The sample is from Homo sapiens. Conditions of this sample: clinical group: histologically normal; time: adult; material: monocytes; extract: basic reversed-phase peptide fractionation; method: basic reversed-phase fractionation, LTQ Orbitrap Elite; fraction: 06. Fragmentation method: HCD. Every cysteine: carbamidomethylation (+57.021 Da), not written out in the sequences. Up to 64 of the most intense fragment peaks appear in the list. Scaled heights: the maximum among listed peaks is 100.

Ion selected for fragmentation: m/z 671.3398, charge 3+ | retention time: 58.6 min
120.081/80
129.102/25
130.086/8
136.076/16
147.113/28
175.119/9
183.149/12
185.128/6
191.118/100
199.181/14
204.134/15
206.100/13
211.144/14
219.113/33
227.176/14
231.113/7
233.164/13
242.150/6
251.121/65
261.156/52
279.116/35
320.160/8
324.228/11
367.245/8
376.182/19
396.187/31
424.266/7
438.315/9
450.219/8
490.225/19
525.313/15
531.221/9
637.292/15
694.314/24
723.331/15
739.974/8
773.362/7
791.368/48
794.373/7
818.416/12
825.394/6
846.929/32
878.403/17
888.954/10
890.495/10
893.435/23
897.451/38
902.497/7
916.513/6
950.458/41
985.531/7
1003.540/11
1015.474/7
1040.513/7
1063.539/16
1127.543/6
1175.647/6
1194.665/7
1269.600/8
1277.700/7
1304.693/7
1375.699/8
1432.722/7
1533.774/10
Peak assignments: 147.113 [y1 +K], 204.134 [y2 +G], 261.156 [y3 +G], 376.182 [y4 +D], 490.225 [y5 +N], 637.292 [y6 +F], 694.314 [y7 +G], 791.368 [y8 +P], 396.187 [y8^2], 878.403 [y9 +S], 1269.600 [y12 +PFF], 818.416 [y15^2 +PLR], 846.929 [y16^2 +G], 897.451 [y17^2 +T], 219.113 [b2 +AF], 320.160 [b3 +T], 129.102 [y1-H2O], 130.086 [y1-NH3], 773.362 [y8-H2O], 191.118 [a2], 183.149 [int(PL-CO)], 211.144 [int(PL)], 367.245 [int(PLR)], 424.266 [int(GPLR)], 531.221 [int(PGFND)], 120.081 [imm F]
Best match: AFTGPLRPFFSPGFNDGGK - very high
Cleavages seen: 13 of 18; From protein: E3 ubiquitin-protein ligase TRIM21 (TRIM21, P19474); Taxon: Homo sapiens